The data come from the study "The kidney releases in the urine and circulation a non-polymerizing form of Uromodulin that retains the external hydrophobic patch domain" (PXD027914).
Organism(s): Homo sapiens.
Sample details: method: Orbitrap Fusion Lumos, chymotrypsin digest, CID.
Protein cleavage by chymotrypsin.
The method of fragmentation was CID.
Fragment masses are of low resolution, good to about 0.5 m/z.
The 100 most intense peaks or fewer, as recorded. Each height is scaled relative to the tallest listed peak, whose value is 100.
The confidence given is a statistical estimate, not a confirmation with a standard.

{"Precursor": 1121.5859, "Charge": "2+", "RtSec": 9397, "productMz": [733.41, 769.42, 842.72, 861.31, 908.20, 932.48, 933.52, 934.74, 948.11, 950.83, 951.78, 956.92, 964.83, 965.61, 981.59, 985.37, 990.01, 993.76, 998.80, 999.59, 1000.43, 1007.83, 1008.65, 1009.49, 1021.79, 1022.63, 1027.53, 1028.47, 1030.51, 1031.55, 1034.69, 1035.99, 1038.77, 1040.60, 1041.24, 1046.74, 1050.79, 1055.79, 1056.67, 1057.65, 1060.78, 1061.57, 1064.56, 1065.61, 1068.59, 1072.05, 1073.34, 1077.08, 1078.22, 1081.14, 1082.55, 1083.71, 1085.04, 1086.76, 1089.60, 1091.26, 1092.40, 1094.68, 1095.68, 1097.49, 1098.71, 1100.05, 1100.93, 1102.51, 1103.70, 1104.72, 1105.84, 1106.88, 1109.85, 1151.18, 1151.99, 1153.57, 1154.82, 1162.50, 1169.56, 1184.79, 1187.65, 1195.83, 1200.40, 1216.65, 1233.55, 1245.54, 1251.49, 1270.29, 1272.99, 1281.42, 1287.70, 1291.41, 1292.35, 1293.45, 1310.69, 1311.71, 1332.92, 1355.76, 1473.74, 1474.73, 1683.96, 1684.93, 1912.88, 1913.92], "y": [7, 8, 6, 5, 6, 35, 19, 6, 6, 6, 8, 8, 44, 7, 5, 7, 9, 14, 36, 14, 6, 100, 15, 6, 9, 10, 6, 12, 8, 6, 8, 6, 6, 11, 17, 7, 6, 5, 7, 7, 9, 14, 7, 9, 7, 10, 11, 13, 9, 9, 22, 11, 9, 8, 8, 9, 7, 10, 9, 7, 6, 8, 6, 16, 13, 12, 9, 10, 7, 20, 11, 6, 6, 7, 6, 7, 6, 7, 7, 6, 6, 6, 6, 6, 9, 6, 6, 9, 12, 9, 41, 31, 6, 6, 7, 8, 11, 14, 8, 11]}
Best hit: AQDPFPLYPGEVLEKDITPL (0.99)
Formula: C105H160N22O32
Calculated mass: 2241.1569 Da
Error: +0.2 ppm
Intensity explained: 31%
Backbone bonds with an ion: 8 of 19
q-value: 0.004
Protein: Major vault protein (MVP, Q14764)
Residues: 93-112
Species: Homo sapiens
Observed mass: 2241.157 Da
Order taken from the database: A1-D3, P4-F5, P6-L7, P9-E11, V12-K15, D16-I17, P19-L20
Peak assignments:
| m/z | ion |
|---|---|
| 769.42 | b7 |
| 932.48 | b8 |
| 933.52 | b8 isotope |
| 964.83 | y17 2+ |
| 1007.83 | b18 2+ |
| 1027.53 | y9 |
| 1068.59 | b10-H2O |
| 1195.83 | y11-H2O |
| 1310.69 | y12 |
| 1311.71 | y12 isotope |
| 1473.74 | y13 |
| 1474.73 | y13 isotope |
| 1683.96 | y15 |
| 1684.93 | b15 |
| 1912.88 | b17 |